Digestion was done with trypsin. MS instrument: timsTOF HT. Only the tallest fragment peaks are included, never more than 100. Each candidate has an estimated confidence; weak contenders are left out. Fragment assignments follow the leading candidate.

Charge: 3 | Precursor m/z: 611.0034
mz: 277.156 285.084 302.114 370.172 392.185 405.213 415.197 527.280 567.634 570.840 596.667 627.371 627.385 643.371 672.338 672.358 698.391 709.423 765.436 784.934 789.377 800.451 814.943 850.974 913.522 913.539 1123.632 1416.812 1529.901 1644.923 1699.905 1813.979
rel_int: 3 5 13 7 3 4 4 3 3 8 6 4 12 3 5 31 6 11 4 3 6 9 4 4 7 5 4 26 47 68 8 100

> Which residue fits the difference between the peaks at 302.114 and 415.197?
Difference 113.083, in line with leucine or isoleucine (L/I) (residue mass 113.084).

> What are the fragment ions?
672.358 y6, 800.451 y7, 913.539 y8, 570.840 y10^2+, 627.371 y11^2+, 1416.812 y12, 1529.901 y13, 1644.923 y14, 302.114 b2, 415.197 b3, 1123.632 y10-NH3, 277.156 internal LY, 392.185 internal DLY, 405.213 internal YIQ

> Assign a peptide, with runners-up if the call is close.
WDLYIQVLKPEDLAK
Estimated probability: 0.99

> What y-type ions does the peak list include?
y6, y7, y8, y10, y11, y12, y13 and y14.

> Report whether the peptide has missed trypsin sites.
The peptide contains none.

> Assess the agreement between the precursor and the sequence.
Theory gives m/z 611.0049; the error is then -2.4 ppm.